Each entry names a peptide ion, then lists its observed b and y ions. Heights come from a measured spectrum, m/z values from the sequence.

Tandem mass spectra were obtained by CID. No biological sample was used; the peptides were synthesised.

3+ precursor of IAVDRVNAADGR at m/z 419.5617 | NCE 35
{174.087, 3} y3^2
{175.119, 40} y1
{185.128, 975} b2
{209.606, 36} y4^2
{232.140, 202} y2
{245.124, 40} y5^2
{278.166, 13} b5^2
{284.197, 109} b3
{302.146, 54} y6^2
{327.700, 85} b6^2
{347.167, 152} y3
{351.680, 31} y7^2
{384.722, 133} b7^2
{399.224, 121} b4
{420.240, 5} b8^2
{429.731, 135} y8^2
{455.759, 46} b9^2
{487.244, 1110} y9^2
{489.242, 137} y5
{513.272, 113} b10^2
{536.778, 9999} y10^2
{541.783, 63} b11^2
{555.325, 67} b5
{572.297, 2734} y11^2
{603.284, 64} y6
{654.393, 62} b6
{702.353, 9} y7
{768.436, 13} b7
{839.473, 10} b8
{858.454, 4} y8
{1082.559, 4} b11

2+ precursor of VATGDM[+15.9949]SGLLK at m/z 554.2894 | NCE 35
{171.113, 471} b2
{259.171, 13} y5^2
{260.197, 348} y2
{272.160, 477} b3
{329.182, 177} b4
{373.281, 104} y3
{390.202, 207} y7^2
{418.713, 203} y8^2
{430.302, 275} y4
{444.209, 219} b5
{469.237, 9999} y9^2
{504.755, 927} y10^2
{517.334, 620} y5
{591.244, 134} b6
{664.370, 594} y6
{678.276, 166} b7
{735.298, 31} b8
{779.397, 1163} y7
{836.418, 1564} y8
{848.382, 156} b9
{937.466, 2905} y9
{961.466, 259} b10
{1008.503, 191} y10

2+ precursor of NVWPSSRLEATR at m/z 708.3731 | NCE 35
{214.119, 1069} b2
{276.167, 468} y2
{347.204, 7392} y3
{373.219, 253} y6^2
{400.198, 4284} b3
{414.212, 106} b7^2
{416.735, 378} y7^2
{460.251, 131} y8^2
{476.246, 983} y4
{497.251, 463} b4
{508.778, 5776} y9^2
{535.275, 106} b9^2
{570.793, 516} b10^2
{589.330, 2479} y5
{601.817, 9999} y10^2
{621.317, 260} b11^2
{651.352, 2505} y11^2
{671.315, 573} b6
{745.432, 260} y6
{827.416, 1413} b7
{832.464, 351} y7
{919.496, 373} y8
{940.500, 763} b8
{1016.548, 4108} y9
{1069.542, 8578} b9
{1140.580, 762} b10
{1202.628, 591} y10
{1241.627, 3278} b11

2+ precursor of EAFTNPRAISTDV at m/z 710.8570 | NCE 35
{201.087, 39} b2
{233.113, 1363} y2
{334.161, 657} y3
{348.155, 350} b3
{381.211, 138} y7^2
{421.193, 2995} y4
{444.222, 121} b8^2
{449.203, 556} b4
{486.759, 171} y9^2
{534.277, 627} y5
{537.283, 584} y10^2
{544.280, 308} b10^2
{563.246, 2189} b5
{594.804, 853} b11^2
{605.314, 600} y6
{610.817, 4375} y11^2
{646.336, 665} y12^2
{652.318, 5395} b12^2
{660.299, 299} b6
{761.415, 418} y7
{816.400, 460} b7
{858.468, 9999} y8
{887.437, 660} b8
{972.511, 3020} y9
{1000.521, 5595} b9
{1073.559, 1824} y10
{1087.553, 1240} b10
{1188.601, 601} b11
{1220.627, 487} y11
{1291.664, 12} y12
{1303.628, 68} b12

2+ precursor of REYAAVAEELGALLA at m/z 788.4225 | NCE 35
{286.151, 45} b2
{316.223, 140} y3
{381.201, 9} b7^2
{387.260, 54} y4
{444.282, 133} y5
{449.214, 94} b3
{510.243, 63} b9^2
{520.251, 198} b4
{557.366, 353} y6
{566.785, 259} b10^2
{591.289, 265} b5
{595.296, 1313} b11^2
{630.815, 6801} b12^2
{686.408, 575} y7
{687.357, 9999} b13^2
{690.357, 1427} b6
{743.899, 8603} b14^2
{761.394, 669} b7
{815.451, 234} y8
{886.488, 684} y9
{890.437, 557} b8
{985.556, 128} y10
{1019.479, 490} b9
{1056.594, 87} y11
{1127.631, 27} y12
{1132.563, 788} b10
{1189.585, 310} b11
{1260.622, 1429} b12
{1290.694, 25} y13
{1373.706, 641} b13
{1486.790, 8} b14

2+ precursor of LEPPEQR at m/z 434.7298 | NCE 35
{175.119, 5} y1
{243.134, 1533} b2
{265.140, 5} y4^2
{303.178, 40} y2
{313.666, 9999} y5^2
{340.187, 18} b3
{378.188, 24} y6^2
{529.273, 73} y4
{566.282, 24} b5
{626.326, 2741} y5
{694.341, 2} b6
{755.368, 1} y6

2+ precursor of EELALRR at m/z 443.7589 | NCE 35
{175.119, 2920} y1
{258.174, 321} y4^2
{259.092, 983} b2
{314.716, 9999} y5^2
{331.220, 403} y2
{372.177, 420} b3
{379.238, 7904} y6^2
{515.341, 876} y4
{556.298, 109} b5
{628.425, 379} y5
{712.399, 3132} b6
{757.468, 67} y6

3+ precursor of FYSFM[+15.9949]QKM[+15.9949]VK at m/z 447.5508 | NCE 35
{147.113, 36} y1
{197.112, 20} y3^2
{246.181, 19} y2
{261.159, 14} y4^2
{311.139, 1409} b2
{325.189, 58} y5^2
{393.217, 41} y3
{398.171, 592} b3
{472.241, 281} y7^2
{474.718, 18} b7^2
{515.757, 9999} y8^2
{521.312, 65} y4
{545.239, 29} b4
{548.236, 23} b8^2
{597.288, 2993} y9^2
{597.770, 2993} b9^2
{649.370, 75} y5
{692.275, 7} b5
{796.406, 10} y6
{820.333, 2} b6
{943.474, 2} y7
{948.428, 9} b7

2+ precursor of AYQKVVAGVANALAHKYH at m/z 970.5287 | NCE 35
{319.140, 430} y2
{363.166, 314} b3
{447.235, 519} y3
{491.261, 393} b4
{494.285, 95} b10^2
{551.306, 36} b11^2
{562.304, 167} y10^2
{584.294, 900} y4
{586.825, 28} b12^2
{590.330, 2088} b5
{626.333, 94} y12^2
{643.367, 63} b13^2
{655.331, 834} y5
{675.867, 56} y13^2
{689.398, 1677} b6
{725.402, 156} y14^2
{747.415, 269} b15^2
{760.435, 2066} b7
{768.415, 1344} y6
{789.449, 649} y15^2
{811.462, 1500} b16^2
{817.457, 737} b8
{839.452, 592} y7
{853.478, 441} y16^2
{892.994, 9999} b17^2
{916.525, 1532} b9
{953.495, 3039} y8
{987.562, 618} b10
{1024.532, 2335} y9
{1101.605, 271} b11
{1123.601, 597} y10
{1172.642, 462} b12
{1180.622, 3444} y11
{1251.659, 3381} y12
{1285.726, 668} b13
{1350.728, 3086} y13
{1356.763, 969} b14
{1449.796, 1323} y14
{1493.822, 850} b15
{1577.891, 265} y15
{1621.917, 922} b16
{1784.981, 125} b17